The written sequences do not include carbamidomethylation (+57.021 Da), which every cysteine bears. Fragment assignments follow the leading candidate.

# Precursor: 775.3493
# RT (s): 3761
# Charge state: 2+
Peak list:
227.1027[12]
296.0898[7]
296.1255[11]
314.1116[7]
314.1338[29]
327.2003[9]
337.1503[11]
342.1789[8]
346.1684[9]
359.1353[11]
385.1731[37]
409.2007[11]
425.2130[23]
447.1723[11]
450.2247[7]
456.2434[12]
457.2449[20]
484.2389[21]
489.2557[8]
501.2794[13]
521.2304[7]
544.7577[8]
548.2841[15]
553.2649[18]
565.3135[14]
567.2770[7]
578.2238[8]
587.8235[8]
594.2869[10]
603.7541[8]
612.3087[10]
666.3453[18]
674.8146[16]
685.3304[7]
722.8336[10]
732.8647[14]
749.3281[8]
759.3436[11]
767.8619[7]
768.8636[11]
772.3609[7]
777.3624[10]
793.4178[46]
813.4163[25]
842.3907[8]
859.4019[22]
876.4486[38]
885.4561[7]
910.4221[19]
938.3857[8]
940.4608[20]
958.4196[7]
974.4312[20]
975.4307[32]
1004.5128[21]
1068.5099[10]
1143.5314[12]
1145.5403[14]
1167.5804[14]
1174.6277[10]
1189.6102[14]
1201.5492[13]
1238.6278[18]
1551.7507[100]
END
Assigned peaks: y3 at 425.2130, y12 2+ at 674.8146, y5 at 685.3304, y13-H2O 2+ at 722.8336, y6 at 772.3609, y7 at 859.4019, y8-CH4SO at 910.4221, y8 at 974.4312, y11 at 1201.5492
Top candidate: SNFGGIDSSM[+15.9949]LYSR 90%
Mods: oxidation on M10 | Calculated mass: 1548.6879 Da | Share of listed intensity explained: 14% | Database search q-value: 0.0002 | From protein: Triacylglycerol lipase ptl2 (ptl2, O14115) | Residues whose order the peaks leave open: S1-N2, G4-I6, M10-L11, Y12-R14

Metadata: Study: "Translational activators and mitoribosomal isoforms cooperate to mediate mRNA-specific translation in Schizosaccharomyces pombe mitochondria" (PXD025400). The sample material stems from Schizosaccharomyces pombe 927. Recorded for this sample: material: mitochondria; extract: anti-cMyc immunoprecipitate. Protease for the digest: trypsin. Run on timsTOF Pro.